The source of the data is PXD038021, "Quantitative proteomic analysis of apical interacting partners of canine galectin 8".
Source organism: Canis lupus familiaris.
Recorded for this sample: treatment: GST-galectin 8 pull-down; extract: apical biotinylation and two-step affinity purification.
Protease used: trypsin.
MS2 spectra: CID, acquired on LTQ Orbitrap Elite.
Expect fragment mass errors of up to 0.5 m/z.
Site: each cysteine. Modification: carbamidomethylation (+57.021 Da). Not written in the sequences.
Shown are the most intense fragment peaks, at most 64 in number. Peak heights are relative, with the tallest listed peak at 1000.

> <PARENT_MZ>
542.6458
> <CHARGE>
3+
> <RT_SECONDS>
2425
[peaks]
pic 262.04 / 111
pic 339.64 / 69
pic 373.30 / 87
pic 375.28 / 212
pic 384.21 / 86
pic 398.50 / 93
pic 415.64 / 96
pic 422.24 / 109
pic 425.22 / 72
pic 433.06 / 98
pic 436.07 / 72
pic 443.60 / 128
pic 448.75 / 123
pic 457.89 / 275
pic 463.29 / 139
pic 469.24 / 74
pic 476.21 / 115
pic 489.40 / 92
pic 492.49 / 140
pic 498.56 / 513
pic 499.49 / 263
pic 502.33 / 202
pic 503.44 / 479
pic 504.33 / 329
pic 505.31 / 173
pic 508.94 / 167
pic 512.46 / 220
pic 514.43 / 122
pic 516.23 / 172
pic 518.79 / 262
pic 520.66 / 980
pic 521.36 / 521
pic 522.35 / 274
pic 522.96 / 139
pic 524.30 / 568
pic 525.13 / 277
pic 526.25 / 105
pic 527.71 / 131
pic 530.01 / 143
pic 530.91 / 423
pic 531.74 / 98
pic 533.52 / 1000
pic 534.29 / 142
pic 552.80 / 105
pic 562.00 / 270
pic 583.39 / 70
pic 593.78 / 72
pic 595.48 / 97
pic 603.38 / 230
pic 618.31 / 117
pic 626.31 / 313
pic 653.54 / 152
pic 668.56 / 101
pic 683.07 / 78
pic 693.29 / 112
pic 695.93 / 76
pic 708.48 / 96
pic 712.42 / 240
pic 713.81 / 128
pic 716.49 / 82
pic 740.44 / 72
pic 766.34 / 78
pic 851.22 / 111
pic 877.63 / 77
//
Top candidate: not identified
Measured neutral mass: 1624.916 Da